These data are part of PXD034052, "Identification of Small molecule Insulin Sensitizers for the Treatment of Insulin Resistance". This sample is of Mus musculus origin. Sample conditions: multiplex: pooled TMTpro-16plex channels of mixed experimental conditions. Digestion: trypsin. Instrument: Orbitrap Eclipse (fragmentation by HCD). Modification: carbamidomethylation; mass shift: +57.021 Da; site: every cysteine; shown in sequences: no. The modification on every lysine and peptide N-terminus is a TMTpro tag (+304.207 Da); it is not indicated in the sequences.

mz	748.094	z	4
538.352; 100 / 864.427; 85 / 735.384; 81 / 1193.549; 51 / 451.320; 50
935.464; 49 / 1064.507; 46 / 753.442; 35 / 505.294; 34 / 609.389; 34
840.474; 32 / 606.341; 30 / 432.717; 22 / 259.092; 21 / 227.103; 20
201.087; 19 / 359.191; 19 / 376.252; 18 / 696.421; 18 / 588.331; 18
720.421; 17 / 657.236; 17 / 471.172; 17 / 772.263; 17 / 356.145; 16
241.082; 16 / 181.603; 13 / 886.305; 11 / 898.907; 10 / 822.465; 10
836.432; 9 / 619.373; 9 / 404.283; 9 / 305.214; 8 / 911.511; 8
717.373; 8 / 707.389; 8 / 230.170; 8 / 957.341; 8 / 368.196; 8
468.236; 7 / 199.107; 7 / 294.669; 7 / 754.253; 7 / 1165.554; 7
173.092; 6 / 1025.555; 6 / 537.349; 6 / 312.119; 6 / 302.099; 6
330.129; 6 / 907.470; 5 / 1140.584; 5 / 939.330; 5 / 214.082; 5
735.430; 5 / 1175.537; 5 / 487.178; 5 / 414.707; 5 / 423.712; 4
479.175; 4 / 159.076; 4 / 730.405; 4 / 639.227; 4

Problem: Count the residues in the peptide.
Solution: Residue count: 23.

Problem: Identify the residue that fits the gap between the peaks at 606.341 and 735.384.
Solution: A residue mass of 129.043, that of glutamate (E), matches the observed gap of 129.043.

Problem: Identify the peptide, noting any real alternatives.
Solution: AETEEAEEPEEDGEDNASGSASK, high

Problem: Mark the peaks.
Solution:
- internal-AS, 159.076
- internal-EA-28, 173.092
- internal-EP-28, 199.107
- internal-EA, 201.087
- internal-EP, 227.103
- internal-EE-18, 241.082
- internal-EE, 259.092
- internal-EDG, 302.099
- tag ion, 305.214
- internal-EEA-18, 312.119
- internal-EEA, 330.129
- internal-EEP, 356.145
- b1, 376.252
- y1, 451.320
- internal-PEED, 471.172
- b2, 505.294
- y2, 538.352
- b3-18, 588.331
- b3, 606.341
- y3, 609.389
- internal-PEEDGE, 657.236
- y4, 696.421
- a4, 707.389
- b4-18, 717.373
- b4, 735.384
- y5-18, 735.430
- y5, 753.442
- y6-18, 822.465
- a5, 836.432
- y6, 840.474
- b5, 864.427
- y15(2+), 898.907
- a6, 907.470
- y7, 911.511
- b6, 935.464
- y8, 1025.555
- b7, 1064.507
- y9, 1140.584
- a8, 1165.554
- b8-18, 1175.537
- b8, 1193.549

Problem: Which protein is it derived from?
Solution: Microtubule-associated protein 1B (Map1b, P14873), residues 943 to 965.

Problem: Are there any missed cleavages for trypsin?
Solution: No, none.